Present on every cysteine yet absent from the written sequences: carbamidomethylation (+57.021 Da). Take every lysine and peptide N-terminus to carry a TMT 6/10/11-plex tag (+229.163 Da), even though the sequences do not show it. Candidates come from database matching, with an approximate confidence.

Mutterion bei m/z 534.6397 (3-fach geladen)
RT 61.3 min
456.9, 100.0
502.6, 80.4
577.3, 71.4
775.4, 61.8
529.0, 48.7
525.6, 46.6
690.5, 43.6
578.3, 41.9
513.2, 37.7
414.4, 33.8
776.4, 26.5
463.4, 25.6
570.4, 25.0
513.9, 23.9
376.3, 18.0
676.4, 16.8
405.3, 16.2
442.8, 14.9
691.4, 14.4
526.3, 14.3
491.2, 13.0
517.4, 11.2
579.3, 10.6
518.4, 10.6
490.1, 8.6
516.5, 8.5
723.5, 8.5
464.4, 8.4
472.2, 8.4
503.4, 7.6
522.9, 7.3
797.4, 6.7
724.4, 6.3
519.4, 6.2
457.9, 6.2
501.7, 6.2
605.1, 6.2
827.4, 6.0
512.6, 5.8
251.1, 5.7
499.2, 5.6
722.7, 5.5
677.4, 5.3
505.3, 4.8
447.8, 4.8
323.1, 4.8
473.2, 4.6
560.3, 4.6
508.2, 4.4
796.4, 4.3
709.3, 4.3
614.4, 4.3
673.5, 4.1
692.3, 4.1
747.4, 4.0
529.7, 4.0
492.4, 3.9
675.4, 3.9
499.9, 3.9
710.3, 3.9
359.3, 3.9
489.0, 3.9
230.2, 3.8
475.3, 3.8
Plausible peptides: {"NSSSAVHLNSK": 0.99}
PTMs: only the fixed ones
Precursor mass error: +2.1 ppm
Intensity explained: 55%
Cleavages seen: 6 of 10
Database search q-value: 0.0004
Taxon: Homo sapiens
Order not fixed by the main ion series: N1-A5
Assigned peaks: 456.9 is b7++; 577.3 is y3; 775.4 is b6; 529.0 is p-H2O+++; 690.5 is y4; 513.2 is b8++; 414.4 is y5++; 776.4 is b6 13C; 463.4 is y2; 570.4 is b9++; 376.3 is y1; 676.4 is b5; 405.3 is y5-H2O++; 691.4 is y4 13C; 464.4 is y2 13C; 827.4 is y5; 677.4 is b5 13C

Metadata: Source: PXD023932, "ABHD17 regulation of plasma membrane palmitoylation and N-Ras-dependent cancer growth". Species: Homo sapiens. The enzyme used for digestion was trypsin. Spectra were acquired by CID fragmentation. Expect fragment mass errors of up to 0.5 m/z.